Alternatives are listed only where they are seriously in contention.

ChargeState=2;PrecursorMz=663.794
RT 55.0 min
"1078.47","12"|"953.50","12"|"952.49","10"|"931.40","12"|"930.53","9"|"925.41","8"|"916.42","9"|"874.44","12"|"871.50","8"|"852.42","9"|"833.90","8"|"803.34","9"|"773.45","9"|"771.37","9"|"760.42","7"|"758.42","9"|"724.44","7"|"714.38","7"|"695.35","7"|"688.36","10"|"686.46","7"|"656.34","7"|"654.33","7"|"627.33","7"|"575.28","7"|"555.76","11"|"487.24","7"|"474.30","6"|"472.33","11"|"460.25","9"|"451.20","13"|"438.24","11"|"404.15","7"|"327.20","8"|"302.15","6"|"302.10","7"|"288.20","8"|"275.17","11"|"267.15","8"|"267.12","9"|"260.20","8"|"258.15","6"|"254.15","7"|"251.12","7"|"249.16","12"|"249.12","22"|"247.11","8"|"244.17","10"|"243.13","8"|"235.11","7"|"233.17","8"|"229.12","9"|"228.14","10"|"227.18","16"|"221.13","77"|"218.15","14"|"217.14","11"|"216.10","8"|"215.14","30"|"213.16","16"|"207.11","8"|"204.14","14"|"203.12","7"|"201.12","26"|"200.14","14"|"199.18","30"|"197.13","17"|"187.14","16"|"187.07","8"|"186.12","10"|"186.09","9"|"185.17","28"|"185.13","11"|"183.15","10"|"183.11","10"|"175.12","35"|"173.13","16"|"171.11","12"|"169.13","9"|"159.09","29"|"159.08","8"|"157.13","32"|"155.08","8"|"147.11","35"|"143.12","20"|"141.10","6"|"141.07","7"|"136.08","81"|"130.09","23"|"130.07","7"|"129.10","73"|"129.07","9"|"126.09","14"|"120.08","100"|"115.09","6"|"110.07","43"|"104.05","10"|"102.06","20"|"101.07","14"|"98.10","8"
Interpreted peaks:
immonium F	120.08
y1-H2O	129.10
y1-NH3	130.09
immonium Y	136.08
y1	147.11
y2-H2O	186.12
y2	204.14
a2	221.13
b2	249.12
y3-NH3	258.15
y3	275.17
y4	438.24
y6	656.34
y7	771.37
y8	931.40
y9	1078.47
Top hit: TFFC(+57.02)DAFYAGK, almost certain, 99%
Molecular formula: C63H83N13O17S
Calculated monoisotopic mass: 1325.5751 Da
Bonds covered: 8 of 10

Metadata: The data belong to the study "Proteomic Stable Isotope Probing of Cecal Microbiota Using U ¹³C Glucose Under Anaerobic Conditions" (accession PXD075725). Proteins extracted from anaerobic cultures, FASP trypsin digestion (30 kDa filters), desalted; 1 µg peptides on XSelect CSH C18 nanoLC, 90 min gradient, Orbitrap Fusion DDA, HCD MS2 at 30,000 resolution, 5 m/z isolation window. The sample: organism: mouse cecal microbiota; treatment: 100% U-13C glucose labelling; medium: deoxygenated M9 medium with 0.3 g/L sodium thioglycolate; setting: anaerobic incubation. The proteins had been digested by trypsin. These are HCD spectra acquired on Orbitrap Fusion Lumos.